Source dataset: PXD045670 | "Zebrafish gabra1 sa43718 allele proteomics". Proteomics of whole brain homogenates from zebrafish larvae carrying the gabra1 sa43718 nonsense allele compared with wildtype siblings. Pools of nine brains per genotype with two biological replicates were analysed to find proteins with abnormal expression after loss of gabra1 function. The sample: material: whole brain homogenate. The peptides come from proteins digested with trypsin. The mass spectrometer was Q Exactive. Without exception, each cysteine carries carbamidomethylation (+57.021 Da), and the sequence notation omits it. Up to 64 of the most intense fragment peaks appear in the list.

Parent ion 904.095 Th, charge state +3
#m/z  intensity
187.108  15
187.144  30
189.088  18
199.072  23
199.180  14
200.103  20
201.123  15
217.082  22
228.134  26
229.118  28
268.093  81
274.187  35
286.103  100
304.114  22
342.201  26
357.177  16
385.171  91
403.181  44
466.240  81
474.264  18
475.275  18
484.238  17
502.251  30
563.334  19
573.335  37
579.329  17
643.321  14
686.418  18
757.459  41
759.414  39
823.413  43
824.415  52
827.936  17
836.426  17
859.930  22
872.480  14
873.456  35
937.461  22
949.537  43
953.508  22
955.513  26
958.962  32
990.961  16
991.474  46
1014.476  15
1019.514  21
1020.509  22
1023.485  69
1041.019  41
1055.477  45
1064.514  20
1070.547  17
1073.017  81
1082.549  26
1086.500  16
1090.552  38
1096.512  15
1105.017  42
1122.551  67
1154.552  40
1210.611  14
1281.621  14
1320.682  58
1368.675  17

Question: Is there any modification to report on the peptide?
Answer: Yes. On the peptide: oxidation on M8 and oxidation on M16.

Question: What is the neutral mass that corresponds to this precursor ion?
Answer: 2709.263 Da, i.e. (m/z − 1.00728) × 3.

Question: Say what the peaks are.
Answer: 189.088 = a2, 199.072 = b2-H2O, 217.082 = b2, 274.187 = y2, 286.103 = b3-H2O, 304.114 = b3, 385.171 = b4-H2O, 403.181 = b4, 474.264 = y4, 484.238 = b5-H2O, 502.251 = b5, 573.335 = y5, 686.418 = y6, 757.459 = y7, 859.930 = y15(2+), 872.480 = y8, 958.962 = y17-CH4SO(2+), 990.961 = y17(2+), 1019.514 = y9, 1020.509 = y9 M+1, 1023.485 = y18-CH4SO(2+), 1055.477 = y18(2+), 1070.547 = y10-CH4SO, 1073.017 = y19-CH4SO(2+), 1096.512 = y19-NH3(2+), 1105.017 = y19(2+), 1122.551 = y20-CH4SO(2+), 1154.552 = y20(2+)

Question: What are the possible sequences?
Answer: DTSVVVEM(+15.99)DNSRNLDM(+15.99)DAIVAEVR
ID confidence: 99%

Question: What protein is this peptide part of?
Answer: Keratin, type II cytoskeletal 8 (krt8, Q6NWF6), residues 265 to 288; the same sequence is also encoded elsewhere (other genes: 1).